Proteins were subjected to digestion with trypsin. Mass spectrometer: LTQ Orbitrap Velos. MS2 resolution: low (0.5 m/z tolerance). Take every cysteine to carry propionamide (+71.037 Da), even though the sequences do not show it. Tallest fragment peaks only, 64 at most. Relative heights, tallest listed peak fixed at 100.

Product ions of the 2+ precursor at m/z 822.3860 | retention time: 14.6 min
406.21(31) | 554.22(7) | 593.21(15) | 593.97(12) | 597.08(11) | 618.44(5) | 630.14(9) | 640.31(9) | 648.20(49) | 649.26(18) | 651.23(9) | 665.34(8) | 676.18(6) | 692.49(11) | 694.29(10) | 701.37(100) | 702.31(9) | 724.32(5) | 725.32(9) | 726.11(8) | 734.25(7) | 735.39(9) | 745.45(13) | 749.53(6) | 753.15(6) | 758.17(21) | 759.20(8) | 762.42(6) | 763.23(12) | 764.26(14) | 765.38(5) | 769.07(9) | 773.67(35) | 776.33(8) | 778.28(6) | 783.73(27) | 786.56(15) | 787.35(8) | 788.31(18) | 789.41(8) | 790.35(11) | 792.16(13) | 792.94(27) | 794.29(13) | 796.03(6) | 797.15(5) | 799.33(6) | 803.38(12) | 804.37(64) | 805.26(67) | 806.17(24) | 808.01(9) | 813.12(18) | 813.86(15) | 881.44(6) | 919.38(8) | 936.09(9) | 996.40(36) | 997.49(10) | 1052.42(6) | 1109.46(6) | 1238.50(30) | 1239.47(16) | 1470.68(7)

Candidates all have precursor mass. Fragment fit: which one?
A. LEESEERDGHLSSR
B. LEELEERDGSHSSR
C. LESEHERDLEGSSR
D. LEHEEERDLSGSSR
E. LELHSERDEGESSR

C fits best.

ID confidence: confident
Peaks accounted for: 406.21 (y4), 593.21 (y10²⁺), 648.20 (y6), 649.26 (y6 iso1), 701.37 (y12²⁺), 725.32 (b6), 735.39 (b13²⁺), 763.23 (y7), 881.44 (b7), 919.38 (y8), 996.40 (b8), 997.49 (b8 iso1), 1109.46 (b9), 1238.50 (b10), 1239.47 (b10 iso1)